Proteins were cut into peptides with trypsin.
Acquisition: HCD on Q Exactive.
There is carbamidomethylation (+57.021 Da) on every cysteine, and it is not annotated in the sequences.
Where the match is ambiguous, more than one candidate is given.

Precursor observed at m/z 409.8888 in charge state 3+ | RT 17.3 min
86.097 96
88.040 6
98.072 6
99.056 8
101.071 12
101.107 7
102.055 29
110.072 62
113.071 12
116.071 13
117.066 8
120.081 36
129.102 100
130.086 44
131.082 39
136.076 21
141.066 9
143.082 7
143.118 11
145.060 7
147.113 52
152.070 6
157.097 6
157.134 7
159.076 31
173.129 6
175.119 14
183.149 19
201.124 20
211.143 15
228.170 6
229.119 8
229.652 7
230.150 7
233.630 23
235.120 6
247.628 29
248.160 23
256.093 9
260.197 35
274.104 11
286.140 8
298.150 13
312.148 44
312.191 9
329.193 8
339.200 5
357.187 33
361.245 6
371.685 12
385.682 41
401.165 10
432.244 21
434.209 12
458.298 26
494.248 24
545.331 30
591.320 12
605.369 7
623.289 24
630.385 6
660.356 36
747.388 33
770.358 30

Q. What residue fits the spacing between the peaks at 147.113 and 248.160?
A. The spacing of 101.047 matches threonine (T), whose residue mass is 101.048.

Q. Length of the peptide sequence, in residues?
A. 10 amino acid residues.

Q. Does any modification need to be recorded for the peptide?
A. Negative.

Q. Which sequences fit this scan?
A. RAEHEFPLTK
Reliability: secure, 99%
Close rivals: none found

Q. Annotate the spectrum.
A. y1 = 147.113; y2 = 248.160; y3 = 361.245; y4 = 458.298; y4²⁺ = 229.652; y5 = 605.369; b3 = 357.187; b4 = 494.248; b4²⁺ = 247.628; b5 = 623.289; b5²⁺ = 312.148; b6 = 770.358; b6²⁺ = 385.682; b7²⁺ = 434.209; y1-H2O = 129.102; y1-NH3 = 130.086; y2-H2O = 230.150; y2-NH3²⁺ = 116.071; a3 = 329.193; int(PL-CO) = 183.149; int(PL) = 211.143; int(PLT) = 312.191; imm L/I = 86.097; imm K = 101.107; imm E = 102.055; imm H = 110.072; imm F = 120.081